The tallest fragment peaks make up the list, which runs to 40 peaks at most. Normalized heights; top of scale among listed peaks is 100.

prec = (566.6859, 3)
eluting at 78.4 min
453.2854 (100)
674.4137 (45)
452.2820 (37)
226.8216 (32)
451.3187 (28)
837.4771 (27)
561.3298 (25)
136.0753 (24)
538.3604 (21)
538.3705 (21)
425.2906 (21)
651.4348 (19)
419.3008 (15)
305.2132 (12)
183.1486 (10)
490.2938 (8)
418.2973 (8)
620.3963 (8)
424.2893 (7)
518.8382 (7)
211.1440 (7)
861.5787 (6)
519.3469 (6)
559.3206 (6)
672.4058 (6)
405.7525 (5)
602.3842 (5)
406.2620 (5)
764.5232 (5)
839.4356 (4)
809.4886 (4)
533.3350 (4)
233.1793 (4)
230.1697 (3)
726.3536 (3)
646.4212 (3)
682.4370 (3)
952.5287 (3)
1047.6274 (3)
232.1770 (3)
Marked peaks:
m/z 136.0753: imm. Y
m/z 305.2132: cleaved tag
m/z 451.3187: y1+
m/z 490.2938: b2+
m/z 533.3350: a3+
m/z 561.3298: b3+
m/z 646.4212: a4+
m/z 651.4348: y3+
m/z 674.4137: b4+
m/z 764.5232: y4+
m/z 809.4886: a5+
m/z 837.4771: b5+
m/z 861.5787: y5+
Putative peptide: [TMTpro]-QGALYPLLSK[TMTpro]
Estimated confidence: 99%
Other candidates: n/a
Chemical formula: C67[13C]14H134N14[15N]4O20
Calculated mass: 1697.0373 Da
Explained intensity: 37%
Backbone bonds with an ion: 7 of 9
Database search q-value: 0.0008
Order not fixed by the main ion series: Q1-G2, L8-S9

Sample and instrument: The peptides come from proteins digested with trypsin. Run on Orbitrap Fusion Lumos.